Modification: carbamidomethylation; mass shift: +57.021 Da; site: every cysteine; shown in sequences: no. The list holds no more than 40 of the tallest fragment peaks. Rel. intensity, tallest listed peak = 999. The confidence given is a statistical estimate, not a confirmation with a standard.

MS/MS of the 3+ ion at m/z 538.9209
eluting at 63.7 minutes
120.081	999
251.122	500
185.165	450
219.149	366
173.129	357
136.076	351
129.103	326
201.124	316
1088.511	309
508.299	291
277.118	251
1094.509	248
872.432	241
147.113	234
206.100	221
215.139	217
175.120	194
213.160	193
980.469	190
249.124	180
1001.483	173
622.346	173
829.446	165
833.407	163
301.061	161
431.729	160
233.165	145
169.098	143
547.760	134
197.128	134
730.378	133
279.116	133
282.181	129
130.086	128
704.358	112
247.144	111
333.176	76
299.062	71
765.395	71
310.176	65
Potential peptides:
  MFEINFENEKGEK - 99%
PTMs: none; Chemical formula: C71H107N17O24S; Explained intensity: 36%; Cleavages seen: 7 of 12; Residues whose order the peaks leave open: M1-F2, E3-I4, N8-K10, G11-E12
Labelled peaks:
imm F 120.081
y1-H2O 129.103
y1-NH3 130.086
y1 147.113
a2 251.122
b2 279.116
y3 333.176
y9++ 547.760
y6 704.358
y7 833.407
y8 980.469
y9 1094.509
Further peaks fit a co-eluting peptide: IVSLLSESYNPHVR, charge 3, m/z 538.63; its peaks: y1 175.120, b2 213.160, y4 508.299, y5 622.346, y7 872.432, y8 1001.483, y9 1088.511

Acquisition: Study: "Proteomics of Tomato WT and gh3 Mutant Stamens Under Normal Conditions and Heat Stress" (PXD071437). The sample was prepared from Solanum lycopersicum. Experimental condition: strain: Micro-Tom; material: stamens from 10 mm floral buds. Peptides were produced with trypsin as the protease. The mass spectrometer used for acquisition was Q Exactive.